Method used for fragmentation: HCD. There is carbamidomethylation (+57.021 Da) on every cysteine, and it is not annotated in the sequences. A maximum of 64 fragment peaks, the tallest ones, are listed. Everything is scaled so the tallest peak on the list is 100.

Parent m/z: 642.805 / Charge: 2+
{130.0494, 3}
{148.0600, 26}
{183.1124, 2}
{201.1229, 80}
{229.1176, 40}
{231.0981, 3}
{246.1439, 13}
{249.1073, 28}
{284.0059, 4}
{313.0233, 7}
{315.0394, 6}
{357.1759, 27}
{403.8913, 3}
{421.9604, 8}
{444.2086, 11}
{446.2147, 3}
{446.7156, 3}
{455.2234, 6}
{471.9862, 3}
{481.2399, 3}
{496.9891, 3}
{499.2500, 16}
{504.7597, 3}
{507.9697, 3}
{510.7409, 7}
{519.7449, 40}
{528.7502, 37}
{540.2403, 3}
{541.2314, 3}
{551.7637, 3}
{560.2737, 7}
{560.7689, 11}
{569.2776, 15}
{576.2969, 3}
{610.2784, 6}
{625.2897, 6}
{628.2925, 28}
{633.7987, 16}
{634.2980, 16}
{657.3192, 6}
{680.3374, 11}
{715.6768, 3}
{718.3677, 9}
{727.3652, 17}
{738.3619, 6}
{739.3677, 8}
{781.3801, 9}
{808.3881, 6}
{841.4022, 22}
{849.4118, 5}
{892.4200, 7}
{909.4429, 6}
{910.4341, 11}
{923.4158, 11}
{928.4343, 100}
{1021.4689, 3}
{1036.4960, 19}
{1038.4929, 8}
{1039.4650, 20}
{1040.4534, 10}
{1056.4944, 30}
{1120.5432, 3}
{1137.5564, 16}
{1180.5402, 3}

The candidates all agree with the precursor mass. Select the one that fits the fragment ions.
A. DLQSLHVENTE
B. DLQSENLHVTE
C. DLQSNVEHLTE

Which one? C, DLQSNVEHLTE. Matched b and y ion counts: 12 for A, 12 for B and 17 for C.

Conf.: 99%
Ions assigned: y1 (148.0600), y2 (249.1073), y4 (499.2500), y5 (628.2925), y6 (727.3652), y7 (841.4022), y8 (928.4343), y9 (1056.4944), y9++ (528.7502), b2 (229.1176), b3 (357.1759), b4 (444.2086), b6 (657.3192), b8 (923.4158), b9 (1036.4960), b10 (1137.5564), b10++ (569.2776), y1-H2O (130.0494), y2-H2O (231.0981), y4-H2O (481.2399), y5-H2O (610.2784), y9-NH3 (1039.4650), y9-H2O++ (519.7449), b5-H2O (540.2403), b10-H2O++ (560.2737), b10-NH3++ (560.7689), a2 (201.1229), p-H2O++ (633.7987), p-NH3++ (634.2980)